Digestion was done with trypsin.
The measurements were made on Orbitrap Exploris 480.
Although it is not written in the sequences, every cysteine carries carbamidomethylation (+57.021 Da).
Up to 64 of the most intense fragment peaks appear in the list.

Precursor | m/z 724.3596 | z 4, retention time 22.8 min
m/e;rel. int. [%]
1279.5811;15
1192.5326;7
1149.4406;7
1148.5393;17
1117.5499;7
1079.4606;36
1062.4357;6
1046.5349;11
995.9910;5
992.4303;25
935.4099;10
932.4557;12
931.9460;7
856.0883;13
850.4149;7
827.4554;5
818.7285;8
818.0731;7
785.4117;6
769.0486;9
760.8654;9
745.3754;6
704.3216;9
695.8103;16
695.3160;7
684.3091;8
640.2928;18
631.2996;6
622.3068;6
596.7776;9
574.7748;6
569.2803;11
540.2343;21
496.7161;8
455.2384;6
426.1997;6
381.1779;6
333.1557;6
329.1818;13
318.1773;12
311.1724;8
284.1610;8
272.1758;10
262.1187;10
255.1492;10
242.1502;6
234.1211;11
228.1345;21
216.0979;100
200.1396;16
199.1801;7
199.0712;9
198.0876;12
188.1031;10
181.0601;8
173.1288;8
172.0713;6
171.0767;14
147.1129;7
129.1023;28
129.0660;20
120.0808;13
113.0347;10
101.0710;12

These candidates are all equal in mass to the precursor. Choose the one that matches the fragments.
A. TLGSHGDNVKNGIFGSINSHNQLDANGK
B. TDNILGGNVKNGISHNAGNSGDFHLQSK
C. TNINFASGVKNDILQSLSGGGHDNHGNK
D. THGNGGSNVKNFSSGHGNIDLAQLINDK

C, that is, TNINFASGVKNDILQSLSGGGHDNHGNK. Totals of matched b and y ions: 3 for A, 1 for B, 24 for C and 1 for D.

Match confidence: very high, 99%
Fragment assignments:
b2	216.0979
y11	1079.4606
y1-H2O	129.1023
y10	992.4303
NI internal	228.1345
y11++	540.2343
y13++	640.2928
y14-NH3++	695.8103
NI-CO internal	200.1396
y13	1279.5811
y25+++	856.0883
b3	329.1818
imm. F	120.0808
y3	318.1773
b2-H2O	198.0876
y18++ isotope	932.4557
imm. Q	101.0710
y5	569.2803
NF internal	262.1187
a2	188.1031
y9	935.4099
y14++	704.3216
y23+++	769.0486
y12++	596.7776
y15++	760.8654
b2-NH3	199.0712
y10++	496.7161
y6	684.3091
b3-H2O	311.1724
y18++	931.9460
y14-H2O++	695.3160
y1	147.1129
y24+++	818.0731
y22++	1117.5499
y4	455.2384
y22+++	745.3754
b4-NH3	426.1997
y11-NH3	1062.4357
b12-H2O++	622.3068
LQ internal	242.1502
NFA internal	333.1557
GN internal	172.0713
y19++	995.9910